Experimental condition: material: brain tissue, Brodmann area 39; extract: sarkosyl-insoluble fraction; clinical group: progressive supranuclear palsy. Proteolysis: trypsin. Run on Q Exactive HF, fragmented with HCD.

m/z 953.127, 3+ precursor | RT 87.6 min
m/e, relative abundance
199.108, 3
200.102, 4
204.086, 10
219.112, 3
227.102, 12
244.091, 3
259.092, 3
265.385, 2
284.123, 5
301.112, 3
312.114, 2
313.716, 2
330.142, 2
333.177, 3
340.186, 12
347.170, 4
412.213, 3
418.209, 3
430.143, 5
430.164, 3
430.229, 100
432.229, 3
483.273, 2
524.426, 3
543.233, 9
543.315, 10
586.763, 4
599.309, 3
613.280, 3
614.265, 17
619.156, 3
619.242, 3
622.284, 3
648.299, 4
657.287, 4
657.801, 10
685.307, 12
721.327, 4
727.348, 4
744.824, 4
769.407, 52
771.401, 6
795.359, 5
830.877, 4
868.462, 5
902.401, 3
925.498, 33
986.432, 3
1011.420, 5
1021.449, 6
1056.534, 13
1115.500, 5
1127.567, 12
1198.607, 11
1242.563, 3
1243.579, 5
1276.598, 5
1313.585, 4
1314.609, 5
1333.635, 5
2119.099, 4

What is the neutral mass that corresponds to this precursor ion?
The m/z less the proton mass (1.00728), all multiplied by 3, is 2856.359 Da.

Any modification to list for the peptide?
Yes. Reportable: propionamide on C4.

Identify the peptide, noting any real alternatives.
TPHC[Propionamide]FLTDQGAAQFAAAMGVPEIPGEK
Probability: 0.99

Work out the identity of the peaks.
- y3, 333.177
- y4, 430.229
- y5, 543.315
- y7, 769.407
- y8, 868.462
- y9, 925.498
- y10, 1056.534
- y11, 1127.567
- y12, 1198.607
- b2, 199.108
- b5, 657.287
- b8, 986.432
- b11, 1242.563
- b12, 1313.585
- b13(2+), 721.327
- y4-H2O, 412.213
- b11-NH3(2+), 613.280
- b12-H2O(2+), 648.299
- internal AQ, 200.102
- internal FA, 219.112
- internal PE, 227.102
- internal DQ, 244.091
- internal PGE, 284.123
- internal DQG, 301.112
- internal HC[Propionamide], 312.114
- internal PEI, 340.186
- internal AQF, 347.170
- internal AAQF, 418.209

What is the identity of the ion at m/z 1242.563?
The signal at m/z 1242.563 corresponds to b11, namely the first 11 residues (TPHCFLTDQGA), charge 1+.

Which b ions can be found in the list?
b2, b5, b8, b11, b12 and b13.